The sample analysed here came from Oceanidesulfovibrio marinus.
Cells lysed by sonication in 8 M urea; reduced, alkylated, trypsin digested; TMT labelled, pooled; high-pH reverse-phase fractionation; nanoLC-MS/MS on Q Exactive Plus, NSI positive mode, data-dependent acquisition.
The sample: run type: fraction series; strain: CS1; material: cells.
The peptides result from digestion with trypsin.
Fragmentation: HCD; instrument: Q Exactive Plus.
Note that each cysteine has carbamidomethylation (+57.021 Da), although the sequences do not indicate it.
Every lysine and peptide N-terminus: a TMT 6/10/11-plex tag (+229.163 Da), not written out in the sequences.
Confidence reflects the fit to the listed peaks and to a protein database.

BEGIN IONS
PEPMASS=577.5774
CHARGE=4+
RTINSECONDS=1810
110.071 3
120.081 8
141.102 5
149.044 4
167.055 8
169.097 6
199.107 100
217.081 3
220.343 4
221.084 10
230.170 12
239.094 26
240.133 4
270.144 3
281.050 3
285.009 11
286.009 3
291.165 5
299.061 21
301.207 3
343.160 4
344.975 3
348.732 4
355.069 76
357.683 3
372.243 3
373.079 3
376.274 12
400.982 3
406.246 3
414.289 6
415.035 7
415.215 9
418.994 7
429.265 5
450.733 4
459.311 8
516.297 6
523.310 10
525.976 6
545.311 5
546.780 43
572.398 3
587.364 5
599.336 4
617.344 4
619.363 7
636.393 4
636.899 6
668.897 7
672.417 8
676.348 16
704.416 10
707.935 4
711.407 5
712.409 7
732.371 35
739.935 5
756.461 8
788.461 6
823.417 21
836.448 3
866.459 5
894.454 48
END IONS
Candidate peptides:
* AAGSTDPAAVKDEIM(ox)K	99%
Mods: oxidation on M15; Chemical formula: C91[13C]12H174N21[15N]3O32S; Theoretical neutral mass: 2306.2760 Da; Precursor mass error: +1.9 ppm; Explained intensity: 26%; Backbone bonds with an ion: 13 of 15; Organism: Oceanidesulfovibrio marinus; Residues the ladder does not order: K11-E13
Annotation: tag ion = 230.170, b1 = 301.207, b2 = 372.243, y1 = 376.274, b3 = 429.265, y2-CH4SO = 459.311, b4 = 516.297, y2 = 523.310, y10+++ = 525.976, y3-CH4SO = 572.398, y6-CH4SO++ = 587.364, b5-H2O = 599.336, b5 = 617.344, y6++ = 619.363, y3 = 636.393, y7-CH4SO++ = 636.899, y7++ = 668.897, y8-CH4SO++ = 672.417, y8++ = 704.416, y9-CH4SO++ = 707.935, b6 = 732.371, y9++ = 739.935, y10-CH4SO++ = 756.461, y10++ = 788.461, b13++ = 836.448